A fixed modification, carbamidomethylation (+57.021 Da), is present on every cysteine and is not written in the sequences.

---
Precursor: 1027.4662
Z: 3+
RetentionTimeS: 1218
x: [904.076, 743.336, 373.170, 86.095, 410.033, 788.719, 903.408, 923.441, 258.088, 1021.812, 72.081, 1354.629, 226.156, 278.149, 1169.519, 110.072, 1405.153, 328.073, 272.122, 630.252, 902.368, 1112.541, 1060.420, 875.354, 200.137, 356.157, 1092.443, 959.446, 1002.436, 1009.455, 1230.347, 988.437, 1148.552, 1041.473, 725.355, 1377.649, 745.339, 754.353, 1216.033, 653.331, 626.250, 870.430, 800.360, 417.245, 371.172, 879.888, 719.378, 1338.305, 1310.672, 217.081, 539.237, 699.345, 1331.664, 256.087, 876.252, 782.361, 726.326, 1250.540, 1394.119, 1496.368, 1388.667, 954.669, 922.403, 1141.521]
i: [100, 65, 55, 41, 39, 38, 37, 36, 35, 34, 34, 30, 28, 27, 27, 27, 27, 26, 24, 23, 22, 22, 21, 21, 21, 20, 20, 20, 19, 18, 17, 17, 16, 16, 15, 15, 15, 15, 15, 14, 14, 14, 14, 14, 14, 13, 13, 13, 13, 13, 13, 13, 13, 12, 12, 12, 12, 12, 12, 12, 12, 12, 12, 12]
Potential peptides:
1. VGDTPCIGSGGYADNDIGAISTTGHGESIMK 90%
Calculated monoisotopic mass: 3079.3863 Da
Precursor error: -3.1 ppm
Share of listed intensity explained: 38%
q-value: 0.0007
Observed mass: 3079.377 Da
Peak identities: y2 278.149, y9 959.446, y13 1331.664, y14 1388.667, y18²⁺ 923.441, y24²⁺ 1169.519, y27²⁺ 1354.629, y28²⁺ 1405.153, b3 272.122, b4 373.170, b6 630.252, b7 743.336, b8 800.360, b8-H2O 782.361, precursor-NH3³⁺ 1021.812, int. PCI 371.172, immonium V 72.081, immonium L/I 86.095, immonium H 110.072

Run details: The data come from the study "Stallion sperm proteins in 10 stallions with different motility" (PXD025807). Organism of origin: Equus caballus. Sample details: material: spermatozoa; method: reversed-phase UHPLC, positive ESI, Q-TOF, auto MS/MS, label-free. Proteolytic enzyme: trypsin. Spectra were acquired by CID fragmentation.